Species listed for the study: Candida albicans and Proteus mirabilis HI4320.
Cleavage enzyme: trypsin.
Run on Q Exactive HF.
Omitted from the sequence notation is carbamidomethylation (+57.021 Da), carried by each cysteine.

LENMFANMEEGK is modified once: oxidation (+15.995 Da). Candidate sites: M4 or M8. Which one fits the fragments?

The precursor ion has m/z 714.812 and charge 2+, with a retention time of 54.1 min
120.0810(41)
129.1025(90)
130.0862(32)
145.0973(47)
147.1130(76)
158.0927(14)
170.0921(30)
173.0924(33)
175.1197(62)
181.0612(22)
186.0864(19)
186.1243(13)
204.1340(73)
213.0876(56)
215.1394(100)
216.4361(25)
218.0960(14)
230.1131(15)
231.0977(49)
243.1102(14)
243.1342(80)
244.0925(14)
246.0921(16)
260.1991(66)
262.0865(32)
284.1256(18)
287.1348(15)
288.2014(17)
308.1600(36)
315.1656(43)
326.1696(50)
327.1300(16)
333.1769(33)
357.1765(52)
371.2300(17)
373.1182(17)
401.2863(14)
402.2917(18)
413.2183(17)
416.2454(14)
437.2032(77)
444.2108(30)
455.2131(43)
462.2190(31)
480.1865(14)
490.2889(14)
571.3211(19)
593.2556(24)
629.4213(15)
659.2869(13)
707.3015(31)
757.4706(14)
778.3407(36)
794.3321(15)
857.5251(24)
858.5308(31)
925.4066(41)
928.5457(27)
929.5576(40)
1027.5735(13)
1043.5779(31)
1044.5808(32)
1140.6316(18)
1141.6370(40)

M4 accounts for y6 at 707.3015, y7 at 778.3407 and y8 at 925.4066, which M8 cannot do. The modified site is M4, giving LENM[Oxidation]FANMEEGK.

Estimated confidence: high, 99%
Assignments: 147.1130 -> y1, 204.1340 -> y2, 333.1769 -> y3, 462.2190 -> y4, 593.2556 -> y5, 707.3015 -> y6, 778.3407 -> y7, 925.4066 -> y8, 243.1342 -> b2, 357.1765 -> b3, 129.1025 -> y1-H2O, 130.0862 -> y1-NH3, 186.1243 -> y2-H2O, 315.1656 -> y3-H2O, 444.2108 -> y4-H2O, 215.1394 -> a2, 120.0810 -> imm(F)